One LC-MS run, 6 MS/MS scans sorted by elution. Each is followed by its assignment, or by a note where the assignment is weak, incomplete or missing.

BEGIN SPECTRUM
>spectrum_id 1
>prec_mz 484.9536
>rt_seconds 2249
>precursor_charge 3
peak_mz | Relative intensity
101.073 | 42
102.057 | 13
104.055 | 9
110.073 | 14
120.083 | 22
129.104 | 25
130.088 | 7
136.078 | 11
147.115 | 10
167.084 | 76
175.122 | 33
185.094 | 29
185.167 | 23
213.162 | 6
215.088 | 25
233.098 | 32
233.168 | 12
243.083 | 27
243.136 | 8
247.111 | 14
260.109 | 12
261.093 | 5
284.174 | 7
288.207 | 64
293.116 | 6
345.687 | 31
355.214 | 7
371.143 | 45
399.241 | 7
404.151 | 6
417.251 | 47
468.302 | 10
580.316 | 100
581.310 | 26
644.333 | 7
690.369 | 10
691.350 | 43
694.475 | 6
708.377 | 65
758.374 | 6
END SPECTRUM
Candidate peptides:
1. LKDSNAELLLAHK picked at isotope +1 (prob. 90%)
Chemical formula: C64H110N18O20 | Matched intensity: 11% | Species: Leuconostoc gelidum
Fragment matches:
ion	m/z
y1-H2O+	129.10
immonium H	110.07
immonium E	102.06
y1+	147.12
y4+	468.30
y2+	284.17
y1-NH3+	130.09
y3+	355.21
b7+	758.37
y6+	694.48

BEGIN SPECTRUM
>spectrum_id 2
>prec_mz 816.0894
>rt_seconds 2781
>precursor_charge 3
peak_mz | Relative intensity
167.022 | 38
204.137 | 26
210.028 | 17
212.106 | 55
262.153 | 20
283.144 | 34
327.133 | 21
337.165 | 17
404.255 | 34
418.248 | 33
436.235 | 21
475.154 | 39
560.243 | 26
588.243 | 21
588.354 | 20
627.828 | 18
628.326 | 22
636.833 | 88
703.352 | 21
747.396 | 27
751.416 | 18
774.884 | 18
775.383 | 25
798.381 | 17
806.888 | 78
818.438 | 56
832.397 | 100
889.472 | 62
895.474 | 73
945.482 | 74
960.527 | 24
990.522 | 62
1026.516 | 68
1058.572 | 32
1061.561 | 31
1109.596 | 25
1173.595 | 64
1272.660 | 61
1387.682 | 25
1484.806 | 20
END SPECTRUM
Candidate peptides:
1. KM[+15.9949]IENAEIIDPNATAADEVSLGK picked at isotope +1 (prob. 99%)
Chemical formula: C103H173N27O39S | Matched intensity: 63%
Fragment matches:
ion	m/z
b7+	832.40
y13++	636.83
b8+	945.48
b10+	1173.60
y9+	889.47
y10+	990.52
y13+	1272.66
y8+	818.44
internal PN	212.11
y4+	404.26
internal PNA	283.14
b9+	1058.57
y11+	1061.56
y7+	747.40
y2+	204.14
b10-CH4SO+	1109.60
y14+	1387.68
y13-NH3++	628.33
b6+	703.35
y9-H2O++	436.24
internal DPN	327.13
y13-H2O++	627.83

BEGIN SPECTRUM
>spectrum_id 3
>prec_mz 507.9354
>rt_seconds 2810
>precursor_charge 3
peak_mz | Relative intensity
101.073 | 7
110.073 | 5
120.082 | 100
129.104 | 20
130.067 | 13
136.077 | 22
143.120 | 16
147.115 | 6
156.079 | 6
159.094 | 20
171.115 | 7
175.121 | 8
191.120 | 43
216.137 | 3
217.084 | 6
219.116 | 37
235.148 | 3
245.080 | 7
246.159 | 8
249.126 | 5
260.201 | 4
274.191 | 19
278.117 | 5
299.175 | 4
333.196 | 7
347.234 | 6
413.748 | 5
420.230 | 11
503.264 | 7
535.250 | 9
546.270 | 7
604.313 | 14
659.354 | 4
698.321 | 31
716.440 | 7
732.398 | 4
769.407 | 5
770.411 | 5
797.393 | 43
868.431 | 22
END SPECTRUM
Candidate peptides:
1. YNLDLDKIANDAR picked at isotope +1 (prob. 80%)
2. anything else (prob. 20%)
Fragment matches:
ion	m/z
immonium Y	136.08
y2+	246.16
y1+	175.12
y5+	546.27
b2+	278.12
y6+	659.35

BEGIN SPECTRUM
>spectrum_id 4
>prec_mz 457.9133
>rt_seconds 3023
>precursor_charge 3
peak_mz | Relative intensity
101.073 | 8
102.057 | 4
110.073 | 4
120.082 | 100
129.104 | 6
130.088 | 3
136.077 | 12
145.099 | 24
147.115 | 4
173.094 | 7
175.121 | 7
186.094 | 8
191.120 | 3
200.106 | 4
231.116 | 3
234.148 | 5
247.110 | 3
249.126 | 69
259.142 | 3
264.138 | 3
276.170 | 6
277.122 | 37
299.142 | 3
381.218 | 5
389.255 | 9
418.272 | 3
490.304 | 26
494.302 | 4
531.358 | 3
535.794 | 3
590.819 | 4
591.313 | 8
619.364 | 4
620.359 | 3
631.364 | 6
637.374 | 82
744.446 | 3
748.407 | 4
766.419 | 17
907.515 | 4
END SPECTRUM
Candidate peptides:
1. TAQYYLHLFSK picked at isotope +1 (prob. 98%)
Chemical formula: C66H95N15O17 | Matched intensity: 41%
Fragment matches:
ion	m/z
immonium F	120.08
a2+	145.10
immonium Y	136.08
immonium Q	101.07
y9-NH3++	591.31
b2+	173.09
y1-H2O+	129.10
y5+	631.36
y2+	234.15
y3+	381.22
y1+	147.12
y4+	494.30
immonium H	110.07
y7+	907.52
y9-H2O++	590.82
y6+	744.45
y1-NH3+	130.09
y8++	535.79

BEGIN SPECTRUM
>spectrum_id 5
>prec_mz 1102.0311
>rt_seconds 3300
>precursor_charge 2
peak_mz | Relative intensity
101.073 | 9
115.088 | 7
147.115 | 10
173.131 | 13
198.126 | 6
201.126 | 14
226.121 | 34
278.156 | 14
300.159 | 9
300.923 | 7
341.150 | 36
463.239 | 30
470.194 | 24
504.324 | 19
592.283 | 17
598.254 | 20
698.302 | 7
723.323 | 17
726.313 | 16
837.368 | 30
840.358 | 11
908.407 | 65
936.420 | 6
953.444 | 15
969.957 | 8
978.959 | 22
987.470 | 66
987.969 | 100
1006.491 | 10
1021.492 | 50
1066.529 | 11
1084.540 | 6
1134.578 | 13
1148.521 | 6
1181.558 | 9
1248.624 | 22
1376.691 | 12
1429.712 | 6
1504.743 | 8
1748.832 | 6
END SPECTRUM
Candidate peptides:
1. DLPQDEQQNIIANMEGQMK picked at isotope +1 (prob. 99%)
Chemical formula: C90H148N26O34S2 | Matched intensity: 83% | Species: Leuconostoc gelidum
Fragment matches:
ion	m/z
y17++ isotope	987.97
y17++	987.47
y8+	908.41
y9+	1021.49
internal PQD	341.15
internal PQ	226.12
y7+	837.37
y4+	463.24
internal PQDE	470.19
y11+	1248.62
y17-NH3++	978.96
internal PQDEQ	598.25
y6+	723.32
y5+	592.28
internal PQDEQQ	726.31
a2+	201.13
y2+	278.16
y10+	1134.58
y12+	1376.69
y1+	147.12
b10+	1181.56
immonium Q	101.07
y13+	1504.74
b6+	698.30
b8-H2O+	936.42
internal PQ-CO	198.13

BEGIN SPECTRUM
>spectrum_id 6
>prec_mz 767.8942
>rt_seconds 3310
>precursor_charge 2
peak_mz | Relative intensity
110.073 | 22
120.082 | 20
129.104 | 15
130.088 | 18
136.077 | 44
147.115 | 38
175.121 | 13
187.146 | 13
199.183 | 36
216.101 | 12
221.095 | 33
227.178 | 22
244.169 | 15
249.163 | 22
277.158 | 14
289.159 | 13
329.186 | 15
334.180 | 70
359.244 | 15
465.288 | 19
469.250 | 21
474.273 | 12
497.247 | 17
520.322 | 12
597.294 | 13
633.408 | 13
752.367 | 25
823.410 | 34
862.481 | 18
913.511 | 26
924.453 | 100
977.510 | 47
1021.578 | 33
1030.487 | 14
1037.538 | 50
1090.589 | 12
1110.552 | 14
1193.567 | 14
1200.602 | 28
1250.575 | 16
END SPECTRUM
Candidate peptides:
1. YGLYITAYDDALR picked at isotope +1 (prob. 65%)
2. YGLYLTAYDDALR picked at isotope +1 (prob. 35%)
Fragment matches for the first candidate:
ion	m/z
y8+	924.45
b3+	334.18
y9+	1037.54
immonium Y	136.08
y7+	823.41
b2+	221.10
y10+	1200.60
y6+	752.37
internal LY-CO	249.16
a4+	469.25
b4+	497.25
y3+	359.24
internal LY	277.16
y1+	175.12
y4+	474.27

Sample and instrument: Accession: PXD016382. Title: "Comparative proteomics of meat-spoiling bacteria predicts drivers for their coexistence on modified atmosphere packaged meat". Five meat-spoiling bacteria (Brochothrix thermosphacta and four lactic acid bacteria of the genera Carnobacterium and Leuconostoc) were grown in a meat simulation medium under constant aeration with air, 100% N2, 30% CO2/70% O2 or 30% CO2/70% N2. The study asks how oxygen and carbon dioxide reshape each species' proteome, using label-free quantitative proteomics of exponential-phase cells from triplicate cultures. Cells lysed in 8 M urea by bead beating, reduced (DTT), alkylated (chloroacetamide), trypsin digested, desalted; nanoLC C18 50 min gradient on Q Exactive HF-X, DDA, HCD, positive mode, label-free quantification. Peptides were produced with trypsin as the protease. Instrument used: Q Exactive HF-X. Fragmentation used: HCD.